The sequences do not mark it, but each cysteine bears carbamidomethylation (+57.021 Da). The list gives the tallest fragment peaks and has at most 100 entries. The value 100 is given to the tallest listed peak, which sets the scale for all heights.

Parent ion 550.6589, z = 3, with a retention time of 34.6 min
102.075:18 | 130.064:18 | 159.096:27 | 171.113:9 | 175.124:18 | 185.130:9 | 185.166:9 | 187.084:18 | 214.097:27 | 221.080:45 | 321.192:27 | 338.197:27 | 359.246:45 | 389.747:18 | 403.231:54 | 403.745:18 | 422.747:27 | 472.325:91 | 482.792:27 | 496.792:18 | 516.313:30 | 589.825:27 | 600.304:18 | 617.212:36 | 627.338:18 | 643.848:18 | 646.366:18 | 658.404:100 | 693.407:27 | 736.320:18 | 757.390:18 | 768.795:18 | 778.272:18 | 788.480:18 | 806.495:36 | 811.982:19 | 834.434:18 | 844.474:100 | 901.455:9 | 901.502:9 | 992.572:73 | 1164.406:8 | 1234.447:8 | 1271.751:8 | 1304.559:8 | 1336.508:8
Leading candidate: GKHSIGLIWWLLAR
Chance of being right: 90%
Theoretical neutral mass: 1648.9566 Da | Error: -1.0 ppm | Matched intensity: 54%
Fragment matches:
844.474	y_6
658.404	y_5
472.325	y_4
992.572	b_9
359.246	y_3
806.495	b_8
321.192	y_5-NH3(2+)
338.197	b_7-H2O(2+)
422.747	y_6(2+)
589.825	b_10(2+)
693.407	b_7
403.745	b_8(2+)
496.792	b_9(2+)
646.366	b_11(2+)
788.480	b_8-H2O
171.113	int(IG)
185.130	int(LA)

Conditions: Recorded for this sample: organism: Schwanniomyces etchellsii; strain: CECT 11406; material: yeast cells. Proteins were subjected to digestion with trypsin. The instrument used was TripleTOF 6600+.